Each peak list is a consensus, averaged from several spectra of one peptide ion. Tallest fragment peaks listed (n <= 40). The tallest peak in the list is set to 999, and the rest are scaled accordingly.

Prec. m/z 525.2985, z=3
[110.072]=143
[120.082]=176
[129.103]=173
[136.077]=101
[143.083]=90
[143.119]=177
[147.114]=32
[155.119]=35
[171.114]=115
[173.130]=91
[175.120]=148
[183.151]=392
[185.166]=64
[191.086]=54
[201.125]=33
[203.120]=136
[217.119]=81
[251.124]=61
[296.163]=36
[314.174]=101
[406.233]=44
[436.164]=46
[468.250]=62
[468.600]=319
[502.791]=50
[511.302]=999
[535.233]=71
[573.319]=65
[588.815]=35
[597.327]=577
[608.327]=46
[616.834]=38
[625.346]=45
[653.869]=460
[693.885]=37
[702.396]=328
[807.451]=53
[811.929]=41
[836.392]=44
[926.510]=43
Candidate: VAPLGDPIHIETRR, high
Explained intensity: 61%
Backbone bonds with an ion: 6 of 13
Protein match: Fe(2+) transport protein A (feoA, P0AEL3)
Position in protein: 42-55
Order not shown by the fragments: V1-A2, G5-D6, P7-I8, H9-R13
Peaks accounted for:
[110.072]=143 <imm H>
[120.082]=176 <unknown>
[129.103]=173 <unknown>
[136.077]=101 <unknown>
[143.083]=90 <unknown>
[143.119]=177 <a2>
[147.114]=32 <unknown>
[155.119]=35 <unknown>
[171.114]=115 <b2>
[173.130]=91 <unknown>
[175.120]=148 <y1>
[183.151]=392 <unknown>
[185.166]=64 <unknown>
[191.086]=54 <unknown>
[201.125]=33 <unknown>
[203.120]=136 <unknown>
[217.119]=81 <unknown>
[251.124]=61 <unknown>
[296.163]=36 <unknown>
[314.174]=101 <unknown>
[406.233]=44 <y6^2+>
[436.164]=46 <unknown>
[468.250]=62 <unknown>
[468.600]=319 <y12^3+>
[502.791]=50 <y8-17^2+>
[511.302]=999 <y8^2+>
[535.233]=71 <unknown>
[573.319]=65 <unknown>
[588.815]=35 <y10-17^2+>
[597.327]=577 <y10^2+>
[608.327]=46 <unknown>
[616.834]=38 <unknown>
[625.346]=45 <unknown>
[653.869]=460 <y11^2+>
[693.885]=37 <y12-17^2+>
[702.396]=328 <y12^2+>
[807.451]=53 <unknown>
[811.929]=41 <unknown>
[836.392]=44 <unknown>
[926.510]=43 <unknown>

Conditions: The material is from Escherichia coli. The technique used to fragment the peptides was HCD.